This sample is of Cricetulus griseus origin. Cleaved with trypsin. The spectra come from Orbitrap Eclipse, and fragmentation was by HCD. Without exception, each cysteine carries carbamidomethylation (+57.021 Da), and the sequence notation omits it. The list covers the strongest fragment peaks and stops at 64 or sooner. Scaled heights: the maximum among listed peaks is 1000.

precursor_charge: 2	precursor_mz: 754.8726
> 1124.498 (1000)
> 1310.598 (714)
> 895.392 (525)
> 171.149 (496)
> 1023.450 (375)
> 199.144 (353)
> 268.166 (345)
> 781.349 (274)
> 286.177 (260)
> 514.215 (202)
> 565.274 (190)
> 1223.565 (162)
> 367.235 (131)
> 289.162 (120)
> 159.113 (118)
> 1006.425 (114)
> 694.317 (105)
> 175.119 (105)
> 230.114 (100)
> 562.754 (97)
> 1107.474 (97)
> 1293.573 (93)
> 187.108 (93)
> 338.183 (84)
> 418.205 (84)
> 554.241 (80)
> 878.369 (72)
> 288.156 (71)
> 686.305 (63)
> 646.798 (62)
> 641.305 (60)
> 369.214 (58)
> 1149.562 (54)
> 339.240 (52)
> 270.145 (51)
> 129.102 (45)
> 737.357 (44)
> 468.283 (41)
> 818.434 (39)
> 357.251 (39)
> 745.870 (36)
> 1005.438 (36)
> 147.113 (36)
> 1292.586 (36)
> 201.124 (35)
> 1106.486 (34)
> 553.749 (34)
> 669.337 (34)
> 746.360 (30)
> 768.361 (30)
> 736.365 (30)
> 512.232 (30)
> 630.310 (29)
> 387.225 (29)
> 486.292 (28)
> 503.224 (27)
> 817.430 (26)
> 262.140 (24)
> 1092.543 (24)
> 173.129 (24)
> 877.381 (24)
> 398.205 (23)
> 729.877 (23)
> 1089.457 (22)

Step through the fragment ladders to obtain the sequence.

Neutral mass 1507.731 Da (precursor m/z 754.8726, 2+).

y ladder, read from the C-terminal end, beginning with water plus a proton (19.018):
y1 175.119: +156.101 = R
y2 289.162: +114.043 = N
y3 418.205: +129.043 = E
y4 565.274: +147.069 = F
y5 694.317: +129.043 = E
y6 781.349: +87.032 = S
y7 895.392: +114.043 = N
y8 1023.450: +128.058 = Q
y9 1124.498: +101.048 = T
y10 1223.565: +99.067 = V
y11 1310.598: +87.033 = S
Whole peptide (MH+) minus the last y ion: 198.14 = a mass that would fit V + V

b ladder (N-terminus first), start = proton (1.007):
b2 199.144: +198.137 = a mass that would fit V + V
b3 286.177: +87.033 = S
b5 486.292: +200.115 = a mass that would fit L/I + S, or T + V

Result: <gap 198.137>SVTQNSEFENR, incomplete where a mass is shown.

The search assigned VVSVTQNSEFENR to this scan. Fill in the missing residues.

The gap of 198.137 is VV, calculated 198.137.
The peptide's calculated mass is 1507.727 Da.

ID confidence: confident, 99%
Labelled peaks:
- 159.113: int(VS-CO)
- 171.149: a2
- 173.129: int(VT-CO)
- 175.119: y1
- 187.108: int(VS)
- 199.144: b2
- 201.124: int(VT)
- 230.114: int(TQ)
- 268.166: b3-H2O
- 270.145: int(SVT-H2O)
- 286.177: b3
- 288.156: int(SVT)
- 289.162: y2
- 367.235: b4-H2O
- 387.225: int(VSVT)
- 418.205: y3
- 468.283: b5-H2O
- 486.292: b5
- 503.224: y8-H2O++
- 512.232: y8++
- 553.749: y9-H2O++
- 554.241: y9-NH3++
- 562.754: y9++
- 565.274: y4
- 646.798: y11-H2O++
- 694.317: y5
- 745.870: precursor-H2O++
- 746.360: precursor-NH3++
- 781.349: y6
- 877.381: y7-H2O
- 878.369: y7-NH3
- 895.392: y7
- 1005.438: y8-H2O
- 1006.425: y8-NH3
- 1023.450: y8
- 1106.486: y9-H2O
- 1107.474: y9-NH3
- 1124.498: y9
- 1223.565: y10
- 1292.586: y11-H2O
- 1293.573: y11-NH3
- 1310.598: y11